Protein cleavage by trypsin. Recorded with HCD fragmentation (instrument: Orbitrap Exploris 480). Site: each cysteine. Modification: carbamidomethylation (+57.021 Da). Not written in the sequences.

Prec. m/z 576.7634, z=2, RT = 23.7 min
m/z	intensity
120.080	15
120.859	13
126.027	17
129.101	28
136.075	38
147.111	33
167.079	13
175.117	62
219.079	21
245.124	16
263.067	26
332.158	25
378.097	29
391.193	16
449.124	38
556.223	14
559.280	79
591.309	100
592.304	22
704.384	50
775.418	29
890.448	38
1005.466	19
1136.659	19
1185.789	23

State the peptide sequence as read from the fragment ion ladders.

Neutral precursor mass: 1151.512 Da, from m/z 576.7634 at charge 2+.

We read the y series from the C-terminus, starting from water plus a proton (19.018):
y1 175.117: +156.099 = R
y3 391.193: +216.076 = a gap that may be D + T, or E + S (this step gives no order)
y5 591.309: +200.116 = a gap that may be L/I + S, or T + V (this step gives no order)
y6 704.384: +113.075 = L/I
y7 775.418: +71.034 = A
y8 890.448: +115.030 = D
y9 1005.466: +115.018 = D
Final y -> MH+: 147.05 = M(+15.99)

Starting from a proton (1.007), the b series reads from the N-terminus:
b2 263.067: +262.060 = a gap that may be D + M(+15.99) (this step gives no order)
b3 378.097: +115.030 = D
b4 449.124: +71.027 = A

So far the sequence reads M(+15.99)DDAL<gap 200.116><gap 216.076>R, with masses in place of the unread parts. L = Leu or Ile.

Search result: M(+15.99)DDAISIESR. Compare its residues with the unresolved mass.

200.116 = SI (calculated 200.116)
216.076 = ES (calculated 216.075)
The whole peptide comes to 1151.513 Da, against 1151.512 measured.

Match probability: 0.99
Fragment annotation: 591.309 = y5, 175.117 = y1, 704.384 = y6, 890.448 = y8, 449.124 = b4, 378.097 = b3, 775.418 = y7, 263.067 = b2, 1005.466 = y9, 391.193 = y3, 245.124 = y2-NH3